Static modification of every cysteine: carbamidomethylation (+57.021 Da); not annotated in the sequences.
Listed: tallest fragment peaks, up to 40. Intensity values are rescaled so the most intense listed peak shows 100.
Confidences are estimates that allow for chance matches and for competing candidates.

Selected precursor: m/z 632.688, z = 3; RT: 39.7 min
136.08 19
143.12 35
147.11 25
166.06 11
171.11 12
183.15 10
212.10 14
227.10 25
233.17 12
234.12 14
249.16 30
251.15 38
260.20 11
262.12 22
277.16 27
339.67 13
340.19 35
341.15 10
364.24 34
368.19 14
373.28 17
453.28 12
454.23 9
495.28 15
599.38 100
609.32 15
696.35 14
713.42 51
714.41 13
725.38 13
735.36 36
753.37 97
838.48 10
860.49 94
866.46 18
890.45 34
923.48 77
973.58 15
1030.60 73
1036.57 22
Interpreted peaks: y1+ +K (147.11); y2+ +L (260.20); y3+ +L (373.28); y5+ +PE (599.38); y6+ +N (713.42); y7+ +F (860.49); y8+ +L (973.58); y9+ +G (1030.60); b2+ +IH (251.15); b3+ +L (364.24); b4+ +M (495.28); b5+ +N (609.32); b6+ +S (696.35); b7+ +G (753.37); b8+ +I (866.46); b9+ +G (923.48); b10+ +L (1036.57); b6-H2O++ (339.67); b7-H2O+ (735.36); b7-H2O++ (368.19); a7+ (725.38); internal GI-CO (143.12); internal GI (171.11); internal NP (212.10); internal PE (227.10); internal FN-CO (234.12); internal FN (262.12); internal PEL (340.19); internal NPE (341.15); internal NPEL (454.23)
Proposed peptide: IHLMNSGIGLFNPELLK
Confidence: very high
Formula: C87H142N22O23S
Calculated mass: 1895.0339 Da
Explained intensity: 84%
Cleavages seen: 14 of 16
Species: Equus caballus

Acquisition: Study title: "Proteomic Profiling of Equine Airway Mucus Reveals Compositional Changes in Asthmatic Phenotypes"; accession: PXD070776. The sample was obtained from Equus caballus. The sample: material: airway mucus from bronchoalveolar lavage fluid; extract: Alcian Blue precipitated mucus pellet, FASP tryptic digest. The proteins underwent trypsin digestion. Instrument = Q Exactive HF; fragmentation = HCD.